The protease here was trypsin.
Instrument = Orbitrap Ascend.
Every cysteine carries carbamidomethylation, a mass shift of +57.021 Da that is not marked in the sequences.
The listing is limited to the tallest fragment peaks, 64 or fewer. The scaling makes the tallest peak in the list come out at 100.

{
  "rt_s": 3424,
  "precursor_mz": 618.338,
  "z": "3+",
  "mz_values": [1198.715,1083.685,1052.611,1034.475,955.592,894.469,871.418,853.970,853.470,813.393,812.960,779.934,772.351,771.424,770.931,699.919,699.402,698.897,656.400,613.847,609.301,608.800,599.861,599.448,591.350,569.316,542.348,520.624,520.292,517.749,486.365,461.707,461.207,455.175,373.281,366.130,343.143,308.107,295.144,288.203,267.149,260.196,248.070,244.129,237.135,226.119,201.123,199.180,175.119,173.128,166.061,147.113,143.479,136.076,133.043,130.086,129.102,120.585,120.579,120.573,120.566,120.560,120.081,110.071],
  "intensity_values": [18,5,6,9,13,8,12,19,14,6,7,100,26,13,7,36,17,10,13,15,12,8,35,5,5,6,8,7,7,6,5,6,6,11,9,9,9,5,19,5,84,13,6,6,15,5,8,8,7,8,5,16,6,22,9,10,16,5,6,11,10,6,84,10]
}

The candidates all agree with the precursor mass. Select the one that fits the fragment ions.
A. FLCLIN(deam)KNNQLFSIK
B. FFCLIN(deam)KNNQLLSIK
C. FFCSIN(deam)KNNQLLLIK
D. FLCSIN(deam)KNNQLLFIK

Chosen: C (FFCSIN(deam)KNNQLLLIK). For the b and y ions, the match counts are 3 for A, 7 for B, 16 for C and 3 for D.

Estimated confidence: 99%
Peak labels:
120.081 imm F
129.102 y1-H2O
130.086 y1-NH3
133.043 imm C(cam)
147.113 y1
173.128 internal-SI-CO
201.123 internal-SI
244.129 internal-N(deam)K
248.070 internal-CS
260.196 y2
267.149 a2
295.144 b2
308.107 internal-FC
373.281 y3
455.175 b3
486.365 y4
520.292 y13+++
520.624 y13+++ iso1
542.348 y9++
569.316 y14+++
591.350 y10-NH3++
599.448 y5
599.861 y10++
656.400 y11++
699.919 y12++
770.931 y13-H2O++
771.424 y13-NH3++
779.934 y13++
853.470 y14++
853.970 y14++ iso1
955.592 y8
1083.685 y9
1198.715 y10